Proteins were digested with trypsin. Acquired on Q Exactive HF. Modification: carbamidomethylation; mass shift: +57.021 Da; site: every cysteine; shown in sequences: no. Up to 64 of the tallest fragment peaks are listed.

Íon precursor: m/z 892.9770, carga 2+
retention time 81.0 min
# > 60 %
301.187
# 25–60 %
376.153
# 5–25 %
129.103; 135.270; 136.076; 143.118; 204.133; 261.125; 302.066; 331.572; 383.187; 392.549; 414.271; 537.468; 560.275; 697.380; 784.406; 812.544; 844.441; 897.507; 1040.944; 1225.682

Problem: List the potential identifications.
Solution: DIM[Oxidation]LATGK[Acetyl]LSPDAIPGK
Certainty: 99%
Not ruled out: -

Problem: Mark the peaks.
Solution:
301.187 → y3
376.153 → b3
560.275 → b5
204.133 → y2
1225.682 → y12
261.125 → internal IM[Oxidation]
784.406 → y8
697.380 → y7
414.271 → y4
897.507 → y9
129.103 → y1-H2O
143.118 → immonium K(ac)

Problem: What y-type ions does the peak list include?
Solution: y2, y3, y4, y7, y8, y9 and y12.